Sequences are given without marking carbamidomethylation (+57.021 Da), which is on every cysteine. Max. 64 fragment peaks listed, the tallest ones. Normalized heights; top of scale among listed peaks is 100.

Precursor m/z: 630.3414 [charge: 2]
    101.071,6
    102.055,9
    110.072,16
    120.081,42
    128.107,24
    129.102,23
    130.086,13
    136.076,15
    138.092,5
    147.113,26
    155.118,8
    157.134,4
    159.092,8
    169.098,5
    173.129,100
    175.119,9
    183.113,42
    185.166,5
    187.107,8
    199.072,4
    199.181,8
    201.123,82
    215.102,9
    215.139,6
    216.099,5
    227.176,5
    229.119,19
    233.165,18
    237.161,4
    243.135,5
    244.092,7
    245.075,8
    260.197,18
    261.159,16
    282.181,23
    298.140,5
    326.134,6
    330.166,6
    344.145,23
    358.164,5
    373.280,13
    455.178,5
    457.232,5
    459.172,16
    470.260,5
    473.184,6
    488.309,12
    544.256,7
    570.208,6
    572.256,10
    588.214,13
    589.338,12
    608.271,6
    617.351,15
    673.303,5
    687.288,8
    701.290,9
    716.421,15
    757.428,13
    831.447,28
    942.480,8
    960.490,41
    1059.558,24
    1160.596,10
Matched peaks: 147.11: y1; 260.20: y2; 373.28: y3; 488.31: y4; 617.35: y5; 716.42: y6; 831.45: y7; 960.49: y8; 1059.56: y9; 1160.60: y10; 201.12: b2; 544.26: b5; 129.10: y1-H2O; 130.09: y1-NH3; 942.48: y8-H2O; 183.11: b2-H2O; 282.18: b3-H2O; 173.13: a2; 187.11: DV-CO internal; 199.18: IL-CO internal; 215.10: DV internal; 227.18: IL internal; 229.12: VE internal; 245.08: ED internal; 326.13: VED-H2O internal; 330.17: TVE internal; 344.15: VED internal; 457.23: VEDI internal; 459.17: DVED internal; 102.06: E immonium
Best candidate: VTVEDVEDILK
Reliability: 99%
Calculated monoisotopic mass: 1258.6656 Da
Error: +2.1 ppm
Explained intensity: 66%
Bond coverage: 10 of 10
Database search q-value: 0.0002
Source protein: Neuroblastoma-amplified sequence (smgl-1, P90841)
Species: Caenorhabditis elegans
Order not fixed by the main ion series: none

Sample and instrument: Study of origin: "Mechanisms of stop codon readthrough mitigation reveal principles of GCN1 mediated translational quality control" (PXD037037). Organisms in this study: Caenorhabditis elegans and Homo sapiens. Enzymatic digestion was performed using trypsin. Instrument = Q Exactive HF; fragmentation = HCD.